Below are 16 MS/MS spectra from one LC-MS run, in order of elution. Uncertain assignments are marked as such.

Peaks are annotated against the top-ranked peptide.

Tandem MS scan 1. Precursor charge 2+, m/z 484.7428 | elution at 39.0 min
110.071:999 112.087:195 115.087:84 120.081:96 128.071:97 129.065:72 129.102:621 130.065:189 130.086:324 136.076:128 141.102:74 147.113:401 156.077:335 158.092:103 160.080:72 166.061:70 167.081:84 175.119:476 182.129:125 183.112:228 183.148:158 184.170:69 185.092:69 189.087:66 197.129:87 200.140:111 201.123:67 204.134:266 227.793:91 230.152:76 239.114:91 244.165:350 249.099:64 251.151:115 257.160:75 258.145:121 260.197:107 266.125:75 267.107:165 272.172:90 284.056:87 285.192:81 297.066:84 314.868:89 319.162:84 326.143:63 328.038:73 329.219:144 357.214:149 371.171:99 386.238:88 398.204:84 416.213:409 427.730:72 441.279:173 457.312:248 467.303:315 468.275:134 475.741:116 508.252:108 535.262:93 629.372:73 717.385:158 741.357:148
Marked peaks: 147.11 [y1 +K]; 204.13 [y2 +G]; 319.16 [y3 +D]; 741.36 [y7]; 416.21 [b4]; 129.10 [y1-H2O]; 130.09 [y1-NH3]; 398.20 [b4-H2O]; 535.26 [b5-H2O]; 200.14 [a2]; 475.74 [parent-H2O²⁺]; 110.07 [imm(H)]
Hits: {"QVSTHPDGK": "very strong, 99%"}
Modified residues: none; Molecular formula: C40H65N13O15; From protein: Elongator complex protein 1 (Elp1, Q7TT37); Neutral mass: 967.471 Da; Peptide ends: one end was not made by the enzyme; Order taken from the database: Q1-V2, S3-T4, H5-P6

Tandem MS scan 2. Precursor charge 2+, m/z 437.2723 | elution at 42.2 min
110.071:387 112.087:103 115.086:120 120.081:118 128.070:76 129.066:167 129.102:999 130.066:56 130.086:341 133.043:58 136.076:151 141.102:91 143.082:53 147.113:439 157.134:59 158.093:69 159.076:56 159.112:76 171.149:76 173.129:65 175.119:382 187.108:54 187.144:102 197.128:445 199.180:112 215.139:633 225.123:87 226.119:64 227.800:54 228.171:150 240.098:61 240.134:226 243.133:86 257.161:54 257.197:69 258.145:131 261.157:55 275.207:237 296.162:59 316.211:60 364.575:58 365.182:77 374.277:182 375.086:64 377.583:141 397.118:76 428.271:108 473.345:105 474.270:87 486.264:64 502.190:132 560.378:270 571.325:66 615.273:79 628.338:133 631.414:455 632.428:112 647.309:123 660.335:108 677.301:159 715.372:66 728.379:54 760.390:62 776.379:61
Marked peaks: 147.11 [y1 +K]; 275.21 [y2 +K]; 374.28 [y3 +V]; 473.35 [y4 +V]; 560.38 [y5 +S]; 631.41 [y6 +A]; 316.21 [y6²⁺]; 243.13 [b2 +EI]; 129.10 [y1-H2O]; 130.09 [y1-NH3]; 257.20 [y2-H2O]; 225.12 [b2-H2O]; 296.16 [b3-H2O]; 215.14 [a2]; 428.27 [parent-H2O²⁺]; 240.13 [internal ASV-H2O]; 258.15 [internal ASV]
Hits: {"EIASVVKK": "strong, 90%"}
Modified residues: none; Molecular formula: C39H72N10O12; Neutral mass: 872.530 Da; Order taken from the database: E1-I2

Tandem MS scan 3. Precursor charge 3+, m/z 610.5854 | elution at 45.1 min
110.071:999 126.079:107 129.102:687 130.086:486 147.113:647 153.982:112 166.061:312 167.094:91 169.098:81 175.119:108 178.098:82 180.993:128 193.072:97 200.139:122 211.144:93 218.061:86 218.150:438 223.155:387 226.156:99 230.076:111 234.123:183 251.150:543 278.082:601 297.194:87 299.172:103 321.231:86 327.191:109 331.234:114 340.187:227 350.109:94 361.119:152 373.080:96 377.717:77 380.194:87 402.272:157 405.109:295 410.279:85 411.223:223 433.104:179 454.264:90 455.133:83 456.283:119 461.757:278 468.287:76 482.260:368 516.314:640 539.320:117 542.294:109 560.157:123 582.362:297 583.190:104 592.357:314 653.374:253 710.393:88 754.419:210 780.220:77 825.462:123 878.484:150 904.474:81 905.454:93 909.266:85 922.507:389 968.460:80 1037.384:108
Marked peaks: 147.11 [y1 +K]; 218.15 [y2 +A]; 331.23 [y3 +L]; 402.27 [y4 +A]; 516.31 [y5 +N]; 653.37 [y6 +H]; 327.19 [y6²⁺]; 754.42 [y7 +T]; 377.72 [y7²⁺]; 825.46 [y8 +A]; 922.51 [y9 +P]; 461.76 [y9²⁺]; 251.15 [b2 +IH]; 126.08 [b2²⁺]; 433.10 [b3 +E[Cation:Fe]]; 129.10 [y1-H2O]; 130.09 [y1-NH3]; 200.14 [y2-H2O]; 223.16 [a2]; 405.11 [a3]; 169.10 [internal PA]; 218.06 [internal GC[Carbamidomethyl]]; 299.17 [internal NAL]; 110.07 [imm(H)]
Hits: {"IHEGC[Carbamidomethyl]EEPATHNALAK with an iron(III) ion in place of three protons (+52.911 Da) (unlocalised)": "strong, 90%"}
Neutral mass: 1828.734 Da

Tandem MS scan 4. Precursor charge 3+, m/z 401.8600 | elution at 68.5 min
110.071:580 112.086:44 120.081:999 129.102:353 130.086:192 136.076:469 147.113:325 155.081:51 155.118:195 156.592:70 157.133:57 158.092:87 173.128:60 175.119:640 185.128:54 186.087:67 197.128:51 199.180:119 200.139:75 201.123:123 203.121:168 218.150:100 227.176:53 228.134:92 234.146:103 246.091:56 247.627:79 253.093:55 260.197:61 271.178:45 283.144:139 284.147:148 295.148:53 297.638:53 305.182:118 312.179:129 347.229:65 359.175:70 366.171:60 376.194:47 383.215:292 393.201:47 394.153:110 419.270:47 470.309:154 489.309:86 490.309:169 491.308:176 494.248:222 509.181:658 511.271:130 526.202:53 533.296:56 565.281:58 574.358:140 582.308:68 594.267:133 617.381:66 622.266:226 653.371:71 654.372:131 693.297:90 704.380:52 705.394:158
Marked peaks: 175.12 [y1 +R]; 312.18 [y2 +H]; 156.59 [y2²⁺]; 383.22 [y3 +A]; 511.27 [y4 +Q]; 582.31 [y5 +A]; 394.15 [b3 +C[Pyro-carbamidomethyl]LH]; 509.18 [b4 +D]; 622.27 [b5 +I]; 693.30 [b6 +A]; 158.09 [y1-NH3]; 295.15 [y2-NH3]; 494.25 [y4-NH3]; 247.63 [y4-NH3²⁺]; 565.28 [y5-NH3]; 283.14 [y5-NH3²⁺]; 246.09 [b4-H2O²⁺]; 594.27 [a5]; 110.07 [imm(H)]; 112.09 [imm(R-NH3)]
Hits: {"C[Pyro-carbamidomethyl]LHDIAQAHR": "moderate, 70%"}
Neutral mass: 1202.558 Da

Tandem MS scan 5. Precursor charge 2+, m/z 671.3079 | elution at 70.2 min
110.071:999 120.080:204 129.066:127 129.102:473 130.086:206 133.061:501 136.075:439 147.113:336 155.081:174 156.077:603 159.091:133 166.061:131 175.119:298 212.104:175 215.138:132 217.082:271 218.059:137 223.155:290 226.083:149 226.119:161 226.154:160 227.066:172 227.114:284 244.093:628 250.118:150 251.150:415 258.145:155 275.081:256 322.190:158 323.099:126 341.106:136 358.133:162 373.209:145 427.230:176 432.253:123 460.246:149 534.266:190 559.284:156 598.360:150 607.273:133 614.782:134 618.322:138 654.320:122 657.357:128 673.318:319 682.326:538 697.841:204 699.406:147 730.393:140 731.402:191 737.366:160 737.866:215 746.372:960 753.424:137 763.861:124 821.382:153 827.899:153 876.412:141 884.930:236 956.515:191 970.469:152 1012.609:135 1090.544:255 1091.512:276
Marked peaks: 156.08 [y1 +H]; 227.11 [y2 +A]; 427.23 [y4 +TV]; 753.42 [y8]; 970.47 [y10 +GC[Carbamidomethyl]]; 534.27 [y11²⁺ +P]; 218.06 [b2 +C[Carbamidomethyl]G]; 275.08 [b3 +G]; 110.07 [imm(H)]
Hits: {"C[Carbamidomethyl]GGPGC[Carbamidomethyl]GGLVTVAH": "very strong, 99%"}
Modified residues: carbamidomethylation on C1 and carbamidomethylation on C6; Molecular formula: C54H88N18O18S2; From protein: Laminin subunit beta-1 (Lamb1, P02469); Neutral mass: 1340.601 Da; Peptide ends: one end was not made by the enzyme; Order taken from the database: C1-G2, G5-C6, G7-V10, T11-V12

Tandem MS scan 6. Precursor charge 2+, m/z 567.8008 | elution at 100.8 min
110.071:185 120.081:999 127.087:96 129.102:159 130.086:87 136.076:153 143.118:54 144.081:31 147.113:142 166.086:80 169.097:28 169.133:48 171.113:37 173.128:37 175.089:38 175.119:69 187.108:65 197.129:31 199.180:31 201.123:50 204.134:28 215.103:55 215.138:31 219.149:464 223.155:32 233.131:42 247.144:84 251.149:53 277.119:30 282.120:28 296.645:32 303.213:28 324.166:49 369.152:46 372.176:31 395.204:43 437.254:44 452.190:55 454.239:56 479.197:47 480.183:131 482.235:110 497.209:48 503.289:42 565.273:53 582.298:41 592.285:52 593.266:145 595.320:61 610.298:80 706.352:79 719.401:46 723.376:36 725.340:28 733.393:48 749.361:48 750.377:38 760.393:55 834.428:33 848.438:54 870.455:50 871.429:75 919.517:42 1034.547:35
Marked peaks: 166.09 [y1 +F]; 760.39 [y7]; 247.14 [b2 +FV]; 372.18 [b7²⁺]; 870.46 [y8-H2O]; 871.43 [y8-NH3]; 725.34 [b7-H2O]; 219.15 [a2]; 223.16 [internal HL-CO]; 251.15 [internal HL]; 282.12 [internal GSH]; 369.15 [internal SGSH]; 395.20 [internal GSHL]; 110.07 [imm(H)]; 120.08 [imm(F)]
Hits: {"FVQSGSHLLF": "weak, 50%"}
Neutral mass: 1133.587 Da

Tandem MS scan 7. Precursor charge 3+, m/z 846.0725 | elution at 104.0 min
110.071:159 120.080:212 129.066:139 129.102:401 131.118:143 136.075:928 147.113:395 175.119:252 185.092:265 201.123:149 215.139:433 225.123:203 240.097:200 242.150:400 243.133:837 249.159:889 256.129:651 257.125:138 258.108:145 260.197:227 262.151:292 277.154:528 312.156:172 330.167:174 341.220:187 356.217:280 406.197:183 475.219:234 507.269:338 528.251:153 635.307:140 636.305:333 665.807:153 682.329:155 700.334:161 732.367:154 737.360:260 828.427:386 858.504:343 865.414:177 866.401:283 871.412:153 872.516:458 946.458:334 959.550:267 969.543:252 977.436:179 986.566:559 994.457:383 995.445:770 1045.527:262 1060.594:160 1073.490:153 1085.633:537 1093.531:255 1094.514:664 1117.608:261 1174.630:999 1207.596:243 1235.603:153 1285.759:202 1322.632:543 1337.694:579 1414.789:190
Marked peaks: 175.12 [y1 +R]; 507.27 [y4 +GFQ]; 636.31 [y5 +Q[Deamidated]]; 737.36 [y6 +T]; 866.40 [y7 +E]; 995.45 [y8 +E]; 1094.51 [y9 +V]; 1207.60 [y10 +L]; 732.37 [y12²⁺ +QQ]; 242.15 [b2 +LQ]; 871.41 [b7]; 1073.49 [b9 +MA]; 977.44 [y8-H2O]; 225.12 [b2-NH3]; 528.25 [b9-H2O²⁺]; 341.22 [internal QLV]; 120.08 [imm(F)]
Hits: {"LQEDKEQMAQQLVEETQ[Deamidated]GFQR": "strong, 95%"}
Modified residues: deamidation on Q17; Molecular formula: C106H170N30O40S; From protein: Plectin (Plec, Q9QXS1); Neutral mass: 2535.196 Da; Order taken from the database: L1-Q2, E3-Q7, M8-A9, G18-Q20

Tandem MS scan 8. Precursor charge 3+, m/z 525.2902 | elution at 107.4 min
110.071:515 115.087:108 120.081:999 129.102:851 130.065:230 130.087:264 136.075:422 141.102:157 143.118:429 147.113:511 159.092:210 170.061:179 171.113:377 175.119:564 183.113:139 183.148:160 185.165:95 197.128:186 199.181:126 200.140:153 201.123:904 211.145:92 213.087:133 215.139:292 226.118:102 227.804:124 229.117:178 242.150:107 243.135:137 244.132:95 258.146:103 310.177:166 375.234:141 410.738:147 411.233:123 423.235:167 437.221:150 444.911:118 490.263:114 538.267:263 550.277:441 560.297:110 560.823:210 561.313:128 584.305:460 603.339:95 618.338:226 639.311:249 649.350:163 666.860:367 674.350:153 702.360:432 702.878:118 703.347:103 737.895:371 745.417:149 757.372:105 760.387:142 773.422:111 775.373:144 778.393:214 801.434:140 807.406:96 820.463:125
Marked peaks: 175.12 [y1 +R]; 375.23 [y3 +TV]; 490.26 [y4 +D]; 603.34 [y5 +L]; 801.43 [y7 +PT]; 618.34 [y11²⁺]; 666.86 [y12²⁺ +P]; 444.91 [y12³⁺]; 737.90 [y14²⁺ +AA]; 171.11 [b2 +VA]; 242.15 [b3 +A]; 674.35 [b7]; 773.42 [b8 +V]; 143.12 [a2]; 745.42 [a8]
Hits: {"VAAPDVVVPTLDTVR with a sodium ion in place of a proton (+21.982 Da); the site is not settled": "strong, 90%"}
From protein: Cytoplasmic dynein 1 heavy chain 1 (Dync1h1, Q9JHU4); Neutral mass: 1572.849 Da

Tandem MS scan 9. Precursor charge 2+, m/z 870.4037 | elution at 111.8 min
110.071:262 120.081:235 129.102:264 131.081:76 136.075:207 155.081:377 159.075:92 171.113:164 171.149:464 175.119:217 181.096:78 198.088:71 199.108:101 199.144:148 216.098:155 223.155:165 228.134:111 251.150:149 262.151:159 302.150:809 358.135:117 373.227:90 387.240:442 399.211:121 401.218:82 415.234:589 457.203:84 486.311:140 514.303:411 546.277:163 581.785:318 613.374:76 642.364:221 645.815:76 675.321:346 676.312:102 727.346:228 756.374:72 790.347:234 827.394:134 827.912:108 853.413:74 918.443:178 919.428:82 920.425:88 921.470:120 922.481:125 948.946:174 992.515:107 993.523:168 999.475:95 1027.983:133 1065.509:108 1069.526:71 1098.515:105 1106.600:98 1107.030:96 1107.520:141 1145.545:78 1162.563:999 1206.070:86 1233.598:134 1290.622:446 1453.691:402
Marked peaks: -
Hits: unidentified
Neutral mass: 1738.793 Da

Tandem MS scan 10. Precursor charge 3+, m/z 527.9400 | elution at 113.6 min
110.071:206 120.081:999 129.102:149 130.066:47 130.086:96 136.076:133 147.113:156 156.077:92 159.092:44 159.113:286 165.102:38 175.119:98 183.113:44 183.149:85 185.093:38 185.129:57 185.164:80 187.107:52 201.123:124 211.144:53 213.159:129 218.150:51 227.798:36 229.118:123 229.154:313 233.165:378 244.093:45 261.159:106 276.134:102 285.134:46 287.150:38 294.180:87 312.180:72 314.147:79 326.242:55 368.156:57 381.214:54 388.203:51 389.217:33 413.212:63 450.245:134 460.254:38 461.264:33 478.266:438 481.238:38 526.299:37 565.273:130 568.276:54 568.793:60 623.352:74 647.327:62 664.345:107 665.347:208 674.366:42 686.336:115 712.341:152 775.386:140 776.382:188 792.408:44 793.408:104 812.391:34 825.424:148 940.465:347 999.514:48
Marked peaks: 156.08 [y1 +H]; 314.15 [y3 +SA]; 413.21 [y4 +V]; 526.30 [y5 +L]; 623.35 [y6 +P]; 312.18 [y6²⁺]; 368.16 [b3 +TEH]; 481.24 [b4 +I]; 568.28 [b5 +S]; 812.39 [b7 +PF]; 450.25 [y8-H2O²⁺]; 110.07 [imm(H)]; 120.08 [imm(F)]
Hits: {"TEHISPFFPLVSAH": "very strong, 98%"}
Modified residues: none; Molecular formula: C75H108N18O20; From protein: Testis-expressed protein 10 (Tex10, Q3URQ0); Neutral mass: 1580.798 Da; Peptide ends: one end was not made by the enzyme; Order taken from the database: T1-H3, P6-F7, S12-A13

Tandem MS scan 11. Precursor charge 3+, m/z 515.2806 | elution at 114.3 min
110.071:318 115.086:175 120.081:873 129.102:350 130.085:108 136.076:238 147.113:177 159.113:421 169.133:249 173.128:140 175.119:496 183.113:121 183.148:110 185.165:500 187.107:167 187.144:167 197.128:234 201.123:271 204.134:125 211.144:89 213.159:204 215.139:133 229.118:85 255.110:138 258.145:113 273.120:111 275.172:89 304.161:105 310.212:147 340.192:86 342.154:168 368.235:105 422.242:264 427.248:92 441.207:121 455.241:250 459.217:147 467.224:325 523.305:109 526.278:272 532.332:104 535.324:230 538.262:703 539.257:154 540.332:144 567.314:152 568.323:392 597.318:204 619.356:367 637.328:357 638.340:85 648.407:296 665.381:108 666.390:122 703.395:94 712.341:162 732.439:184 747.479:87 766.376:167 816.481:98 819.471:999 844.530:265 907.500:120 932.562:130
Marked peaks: 175.12 [y1 +R]; 304.16 [y2 +Q[Deamidated]]; 467.22 [y3 +Y]; 538.26 [y4 +A]; 637.33 [y5 +V]; 766.38 [y6 +E]; 455.24 [b4]; 568.32 [b5 +L]; 665.38 [b6 +P]; 907.50 [b8 +LE]; 427.25 [a4]; 540.33 [a5]; 342.15 [internal GFH]; 110.07 [imm(H)]; 120.08 [imm(F)]; 136.08 [imm(Y)]
Hits: {"LGFHLPLEVAYQ[Deamidated]R": "very strong, 99%"}
Modified residues: deamidation on Q12; Molecular formula: C73H110N18O19; From protein: Plectin (Plec, Q9QXS1); Neutral mass: 1542.820 Da; Order taken from the database: L1-H4

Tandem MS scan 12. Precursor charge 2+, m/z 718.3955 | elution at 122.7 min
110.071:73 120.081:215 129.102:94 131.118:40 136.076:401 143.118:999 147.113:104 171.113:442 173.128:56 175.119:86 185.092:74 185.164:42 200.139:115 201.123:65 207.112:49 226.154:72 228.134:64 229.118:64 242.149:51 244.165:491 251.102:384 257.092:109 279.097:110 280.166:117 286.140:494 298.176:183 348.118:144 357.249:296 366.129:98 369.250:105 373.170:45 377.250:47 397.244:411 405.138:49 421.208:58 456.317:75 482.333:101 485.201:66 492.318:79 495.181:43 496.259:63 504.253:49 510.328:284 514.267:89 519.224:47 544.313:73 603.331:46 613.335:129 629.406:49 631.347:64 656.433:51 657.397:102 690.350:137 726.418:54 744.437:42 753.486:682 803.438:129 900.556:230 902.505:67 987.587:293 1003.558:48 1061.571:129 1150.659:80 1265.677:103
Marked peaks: 147.11 [y1 +K]; 244.17 [y2 +P]; 357.25 [y3 +L]; 456.32 [y4 +V]; 656.43 [y6 +SL]; 753.49 [y7 +P]; 377.25 [y7²⁺]; 900.56 [y8 +F]; 987.59 [y9 +S]; 1150.66 [y10 +Y]; 1265.68 [y11 +D]; 171.11 [b2 +GI]; 286.14 [b3 +D]; 129.10 [y1-H2O]; 226.15 [y2-H2O]; 143.12 [a2]; 173.13 [internal SL-CO]; 185.09 [internal PS]; 201.12 [internal SL]; 229.12 [internal ID]; 251.10 [internal YS]; 279.10 [internal DY]; 280.17 [internal PSL-H2O]; 298.18 [internal PSL]; 348.12 [internal DYS-H2O]; 366.13 [internal DYS]; 397.24 [internal PSLV]; 510.33 [internal PSLVL]; 120.08 [imm(F)]; 136.08 [imm(Y)]
Hits: {"GIDYSFPSLVLPK": "very strong, 99%"}
Modified residues: none; Molecular formula: C69H106N14O19; From protein: MKI67 FHA domain-interacting nucleolar phosphoprotein (Nifk, Q91VE6); Neutral mass: 1434.776 Da; Order taken from the database: G1-I2, S8-L9

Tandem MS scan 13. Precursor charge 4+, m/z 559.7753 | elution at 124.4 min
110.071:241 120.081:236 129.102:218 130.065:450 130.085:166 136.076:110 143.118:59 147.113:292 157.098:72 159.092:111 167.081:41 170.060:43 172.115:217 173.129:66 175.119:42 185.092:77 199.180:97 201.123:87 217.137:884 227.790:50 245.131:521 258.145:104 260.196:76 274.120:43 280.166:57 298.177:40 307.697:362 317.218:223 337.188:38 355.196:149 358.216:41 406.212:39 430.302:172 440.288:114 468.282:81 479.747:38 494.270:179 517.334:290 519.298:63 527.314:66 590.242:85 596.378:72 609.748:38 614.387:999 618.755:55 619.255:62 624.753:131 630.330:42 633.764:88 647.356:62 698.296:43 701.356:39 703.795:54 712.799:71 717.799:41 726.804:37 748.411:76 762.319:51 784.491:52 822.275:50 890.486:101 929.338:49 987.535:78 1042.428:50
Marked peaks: 147.11 [y1 +K]; 260.20 [y2 +L]; 317.22 [y3 +G]; 430.30 [y4 +L]; 517.33 [y5 +S]; 614.39 [y6 +P]; 307.70 [y6²⁺]; 784.49 [y8 +AV]; 245.13 [b2 +ML]; 358.22 [b3 +I]; 726.80 [b12²⁺]; 129.10 [y1-H2O]; 130.09 [y1-NH3]; 596.38 [y6-H2O]; 717.80 [b12-H2O²⁺]; 217.14 [a2]; 157.10 [internal PS-CO]; 167.08 [internal PS-H2O]; 173.13 [internal IS-CO]; 185.09 [internal PS]; 201.12 [internal IS]; 258.15 [internal SLG]; 274.12 [internal W[Oxidation]A]; 280.17 [internal PSL-H2O]; 298.18 [internal PSL]; 355.20 [internal AVPS]; 468.28 [internal PSLGL]; 110.07 [imm(H)]; 159.09 [imm(W)]
Hits: {"MLISSEDVLHSW[Oxidation]AVPSLGLK and a calcium ion in place of two protons (+37.947 Da), position not fixed by the fragments": "weak, 50%", "MLISSEDVLH[Oxidation]SWAVPSLGLK + a calcium ion in place of two protons (+37.947 Da) (site open)": "very weak, 35%", "M[Oxidation]LISSEDVLHSWAVPSLGLK with a calcium ion in place of two protons (+37.947 Da) (unlocalised)": "very weak, 5%"}
The doubt is over which residue is modified.
Neutral mass: 2235.072 Da

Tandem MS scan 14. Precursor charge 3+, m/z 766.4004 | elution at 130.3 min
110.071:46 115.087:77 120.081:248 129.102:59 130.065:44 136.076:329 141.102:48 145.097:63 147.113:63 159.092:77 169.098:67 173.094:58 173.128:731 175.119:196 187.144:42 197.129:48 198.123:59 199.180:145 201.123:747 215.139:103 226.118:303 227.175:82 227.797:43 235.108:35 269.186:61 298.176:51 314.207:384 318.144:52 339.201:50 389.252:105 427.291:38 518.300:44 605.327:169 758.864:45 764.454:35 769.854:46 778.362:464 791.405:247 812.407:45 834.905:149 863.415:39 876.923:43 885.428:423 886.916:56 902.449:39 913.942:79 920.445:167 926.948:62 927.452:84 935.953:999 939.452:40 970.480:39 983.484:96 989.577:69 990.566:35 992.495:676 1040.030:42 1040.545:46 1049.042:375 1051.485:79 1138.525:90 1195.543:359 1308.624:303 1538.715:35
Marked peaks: -
Hits: unknown
Neutral mass: 2296.179 Da

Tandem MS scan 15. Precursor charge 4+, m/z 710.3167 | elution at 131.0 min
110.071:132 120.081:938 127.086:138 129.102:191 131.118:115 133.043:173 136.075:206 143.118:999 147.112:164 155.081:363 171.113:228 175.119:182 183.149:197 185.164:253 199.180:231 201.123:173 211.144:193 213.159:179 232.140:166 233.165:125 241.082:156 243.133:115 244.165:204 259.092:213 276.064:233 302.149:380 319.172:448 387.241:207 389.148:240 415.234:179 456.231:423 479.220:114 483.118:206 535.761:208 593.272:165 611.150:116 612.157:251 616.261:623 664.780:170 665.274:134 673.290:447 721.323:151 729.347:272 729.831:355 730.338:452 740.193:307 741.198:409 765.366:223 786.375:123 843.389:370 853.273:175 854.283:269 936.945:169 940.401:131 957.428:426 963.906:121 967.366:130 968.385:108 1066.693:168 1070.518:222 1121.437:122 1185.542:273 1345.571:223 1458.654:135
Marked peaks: 175.12 [y1 +R]; 232.14 [y2 +G]; 319.17 [y3 +S]; 456.23 [y4 +H]; 616.26 [y5 +C[Carbamidomethyl]]; 729.35 [y6 +L]; 843.39 [y7 +N]; 957.43 [y8 +N]; 479.22 [y8²⁺]; 1070.52 [y9 +L]; 535.76 [y9²⁺]; 1185.54 [y10 +D]; 593.27 [y10²⁺]; 1345.57 [y11 +C[Carbamidomethyl]]; 673.29 [y11²⁺]; 1458.65 [y12 +L]; 729.83 [y12²⁺]; 786.38 [y13²⁺ +I]; 936.95 [y16²⁺ +PGF]; 171.11 [b2 +GI]; 611.15 [b5 +EEE[Cation:Fe]]; 740.19 [b6 +E]; 853.27 [b7 +I]; 302.15 [y3-NH3]; 940.40 [y8-NH3]; 664.78 [y11-NH3²⁺]; 721.32 [y12-NH3²⁺]; 143.12 [a2]; 127.09 [internal PG-CO]; 155.08 [internal PG]; 183.15 [internal LP-CO]; 211.14 [internal LP]; 241.08 [internal EE-H2O]; 243.13 [internal IE]; 259.09 [internal EE]; 276.06 [internal C[Carbamidomethyl]D]; 389.15 [internal LC[Carbamidomethyl]D]; 415.23 [internal LPGF]; 110.07 [imm(H)]; 120.08 [imm(F)]; 133.04 [imm(C(cam))]; 730.34 [y12²⁺+i]
Hits: {"GIEEEEILPGFILC[Carbamidomethyl]DLNNLC[Carbamidomethyl]HSGR plus an iron(III) ion in place of three protons (+52.911 Da), site not determined": "strong, 90%"}
From protein: Eukaryotic peptide chain release factor GTP-binding subunit ERF3A (Gspt1, Q8R050); Neutral mass: 2837.238 Da

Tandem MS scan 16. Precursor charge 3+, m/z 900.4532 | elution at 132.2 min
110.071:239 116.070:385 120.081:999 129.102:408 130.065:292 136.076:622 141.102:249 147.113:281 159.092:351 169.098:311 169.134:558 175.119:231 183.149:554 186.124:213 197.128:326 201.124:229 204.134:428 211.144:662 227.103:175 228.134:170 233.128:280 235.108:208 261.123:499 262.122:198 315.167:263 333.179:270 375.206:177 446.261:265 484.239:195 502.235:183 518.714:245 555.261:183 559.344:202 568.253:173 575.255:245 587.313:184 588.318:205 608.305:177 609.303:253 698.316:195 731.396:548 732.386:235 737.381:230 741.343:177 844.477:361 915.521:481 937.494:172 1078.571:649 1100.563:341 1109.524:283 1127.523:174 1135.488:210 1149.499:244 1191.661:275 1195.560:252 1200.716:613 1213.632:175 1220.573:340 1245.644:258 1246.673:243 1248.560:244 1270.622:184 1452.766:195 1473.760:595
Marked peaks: 147.11 [y1 +K]; 204.13 [y2 +G]; 333.18 [y3 +E]; 446.26 [y4 +L]; 559.34 [y5 +I]; 731.40 [y7 +GD]; 844.48 [y8 +I]; 915.52 [y9 +A]; 1078.57 [y10 +Y]; 1191.66 [y11 +I]; 1195.56 [y21²⁺]; 211.14 [b2 +IP]; 1149.50 [b10]; 1248.56 [b11 +V]; 129.10 [y1-H2O]; 186.12 [y2-H2O]; 315.17 [y3-H2O]; 183.15 [a2]; 1220.57 [a11]; 608.31 [internal PYIYA]; 136.08 [imm(Y)]
Hits: {"IPVTDEEQTNVPYIYAIGDILEGK + a sodium ion in place of a proton (+21.982 Da) (site open)": "strong, 90%"}
From protein: Thioredoxin reductase 1, cytoplasmic (Txnrd1, Q9JMH6); Neutral mass: 2698.338 Da

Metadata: The origin of the sample is Mus musculus. The proteins were cleaved with trypsin. Peptides were fragmented with HCD and the spectra were recorded on Orbitrap Exploris 480.